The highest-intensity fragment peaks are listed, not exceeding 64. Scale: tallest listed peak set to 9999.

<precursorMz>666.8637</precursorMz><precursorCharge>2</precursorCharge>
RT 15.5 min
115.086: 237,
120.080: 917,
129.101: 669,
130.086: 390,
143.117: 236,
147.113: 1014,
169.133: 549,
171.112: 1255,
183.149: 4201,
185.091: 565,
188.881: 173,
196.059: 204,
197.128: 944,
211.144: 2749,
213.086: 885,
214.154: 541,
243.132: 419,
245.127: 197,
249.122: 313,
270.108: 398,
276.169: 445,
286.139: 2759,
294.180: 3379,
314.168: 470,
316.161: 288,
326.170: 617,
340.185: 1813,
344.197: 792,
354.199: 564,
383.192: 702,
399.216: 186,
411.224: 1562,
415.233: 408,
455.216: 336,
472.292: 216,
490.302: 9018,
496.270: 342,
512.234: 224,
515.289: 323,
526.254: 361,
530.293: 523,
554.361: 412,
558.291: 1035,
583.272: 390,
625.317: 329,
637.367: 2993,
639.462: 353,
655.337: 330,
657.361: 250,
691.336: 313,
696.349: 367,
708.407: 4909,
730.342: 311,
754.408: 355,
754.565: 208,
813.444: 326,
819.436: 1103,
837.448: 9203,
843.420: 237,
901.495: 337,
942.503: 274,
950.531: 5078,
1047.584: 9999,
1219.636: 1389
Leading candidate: LGDPLEAFPVFK (very strong, 99%)
Mods: none
Formula: C65H97N13O17
Calculated mass: 1331.7125 Da
Share of listed intensity explained: 91%
Bonds covered: 10 of 11
Order not fixed by the main ion series: P9-V10
Assigned peaks:
- y1, 147.113
- y2, 294.180
- y4, 490.302
- y5, 637.367
- y6, 708.407
- y7, 837.448
- y8, 950.531
- y9, 1047.584
- y11, 1219.636
- b2, 171.112
- b3, 286.139
- b4, 383.192
- b5, 496.270
- b6, 625.317
- b7, 696.349
- b8, 843.420
- y1-H2O, 129.101
- y1-NH3, 130.086
- y2-H2O, 276.169
- y4-H2O, 472.292
- y7-H2O, 819.436
- y9-H2O++, 515.289
- a2, 143.117
- int PV-CO, 169.133
- int PL-CO, 183.149
- int DP-CO, 185.091
- int PV, 197.128
- int PL, 211.144
- int DP, 213.086
- int LE, 243.132
- int FP, 245.127
- int GDP, 270.108
- int LEA, 314.168
- int DPL, 326.170
- int PLE, 340.185
- int FPV, 344.197
- int PLEA, 411.224
- int AFPV, 415.233
- int DPLE, 455.216
- int PLEAF, 558.291
- immonium F, 120.080

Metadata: Experimental condition: material: cells. Enzymatic digestion was performed using trypsin. Run on Orbitrap Fusion Lumos.